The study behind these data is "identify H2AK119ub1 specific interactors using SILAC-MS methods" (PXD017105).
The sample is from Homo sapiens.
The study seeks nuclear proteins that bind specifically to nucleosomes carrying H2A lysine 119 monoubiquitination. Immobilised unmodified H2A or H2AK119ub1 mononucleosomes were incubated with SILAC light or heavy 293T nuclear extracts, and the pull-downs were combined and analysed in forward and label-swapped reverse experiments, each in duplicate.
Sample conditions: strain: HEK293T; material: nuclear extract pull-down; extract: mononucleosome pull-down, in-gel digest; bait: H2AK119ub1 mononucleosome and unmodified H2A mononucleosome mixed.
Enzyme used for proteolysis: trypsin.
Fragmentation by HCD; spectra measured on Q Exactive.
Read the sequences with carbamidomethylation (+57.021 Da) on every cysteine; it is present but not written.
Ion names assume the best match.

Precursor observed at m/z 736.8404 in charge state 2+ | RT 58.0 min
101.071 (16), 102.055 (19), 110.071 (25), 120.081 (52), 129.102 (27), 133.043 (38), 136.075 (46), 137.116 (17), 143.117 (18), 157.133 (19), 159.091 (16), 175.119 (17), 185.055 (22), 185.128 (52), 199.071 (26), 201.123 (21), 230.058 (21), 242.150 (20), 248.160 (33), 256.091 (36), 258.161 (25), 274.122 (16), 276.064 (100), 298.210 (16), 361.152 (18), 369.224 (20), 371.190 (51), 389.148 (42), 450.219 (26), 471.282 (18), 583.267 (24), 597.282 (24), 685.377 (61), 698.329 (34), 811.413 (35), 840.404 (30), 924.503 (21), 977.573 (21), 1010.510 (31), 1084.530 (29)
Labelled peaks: y2 (248.160) | y4 (450.219) | y5 (597.282) | y6 (698.329) | y7 (811.413) | y8 (924.503) | y9 (1084.530) | b2 (276.064) | b3 (389.148) | y1-H2O (129.102) | a1 (133.043) | a3 (361.152) | F immonium (120.081)
Best hit: CDICLLTFSDTK, probability 99%
Mods: only the fixed ones; Theoretical neutral mass: 1471.6687 Da; Explained intensity: 40%; Backbone bonds with an ion: 8 of 11; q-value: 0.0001; Precursor neutral mass: 1471.666 Da; Residues whose order the peaks leave open: C1-D2, S9-D10, T11-K12